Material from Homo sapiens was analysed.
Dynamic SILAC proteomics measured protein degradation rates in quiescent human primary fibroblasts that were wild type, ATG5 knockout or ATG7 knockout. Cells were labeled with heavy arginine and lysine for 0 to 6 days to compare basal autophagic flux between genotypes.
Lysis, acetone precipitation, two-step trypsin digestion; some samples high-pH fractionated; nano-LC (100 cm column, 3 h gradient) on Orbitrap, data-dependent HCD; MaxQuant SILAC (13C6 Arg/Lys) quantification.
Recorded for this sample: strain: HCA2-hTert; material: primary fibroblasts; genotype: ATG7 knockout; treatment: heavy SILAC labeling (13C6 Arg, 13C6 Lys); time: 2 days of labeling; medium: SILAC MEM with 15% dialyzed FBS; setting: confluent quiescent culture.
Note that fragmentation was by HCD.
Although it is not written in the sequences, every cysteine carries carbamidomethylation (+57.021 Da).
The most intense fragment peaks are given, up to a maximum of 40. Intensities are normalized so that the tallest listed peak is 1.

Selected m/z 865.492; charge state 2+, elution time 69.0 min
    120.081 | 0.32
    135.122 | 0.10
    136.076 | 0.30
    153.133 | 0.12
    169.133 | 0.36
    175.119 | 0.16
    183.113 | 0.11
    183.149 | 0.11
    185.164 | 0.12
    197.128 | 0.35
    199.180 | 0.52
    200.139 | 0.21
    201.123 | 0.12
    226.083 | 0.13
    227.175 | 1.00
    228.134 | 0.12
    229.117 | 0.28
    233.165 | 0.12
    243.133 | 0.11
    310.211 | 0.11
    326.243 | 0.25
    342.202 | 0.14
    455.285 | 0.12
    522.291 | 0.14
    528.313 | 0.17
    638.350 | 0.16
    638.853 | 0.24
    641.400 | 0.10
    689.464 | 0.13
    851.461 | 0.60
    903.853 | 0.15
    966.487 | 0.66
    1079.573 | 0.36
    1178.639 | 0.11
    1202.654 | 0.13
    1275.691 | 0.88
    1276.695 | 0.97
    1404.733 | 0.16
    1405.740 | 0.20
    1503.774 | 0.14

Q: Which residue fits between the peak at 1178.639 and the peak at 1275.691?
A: The distance between the peaks is 97.052, which fits the residue mass of proline (P), 97.053.

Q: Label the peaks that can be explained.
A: y1+ +R 175.119, y7+ 851.461, y8+ +N(+0.98) 966.487, y9+ +I 1079.573, y10+ +V 1178.639, y11+ +P 1275.691, y11++ 638.350, y12+ +E 1404.733, b2+ +LL 227.175, b3+ +V 326.243, b4+ +E 455.285, a2+ 199.180, internal-PV-CO 169.133, internal-PV 197.128, internal-VE-CO 201.123, internal-VE 229.117, internal-PVI 310.211, internal-LVE 342.202, immonium Y 136.076, y11++ 13C 638.853, y11+ 13C 1276.695, y12+ 13C 1405.740

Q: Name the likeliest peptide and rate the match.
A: LLVEPVIN(+0.98)SYLLAER
Est. probability: 0.99

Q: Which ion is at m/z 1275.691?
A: The ion y11+ gives the peak at m/z 1275.691; it corresponds to the last 11 residues (PVINSYLLAER), charge 1+.

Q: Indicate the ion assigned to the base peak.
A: The m/z 227.175 peak is b2+, meaning the first 2 residues (LL), charge 1+.

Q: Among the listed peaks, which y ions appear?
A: y1, y7, y8, y9, y10, y11 and y12.

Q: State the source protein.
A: Protein-glutamine gamma-glutamyltransferase 2 (TGM2, P21980), residues 566 to 580.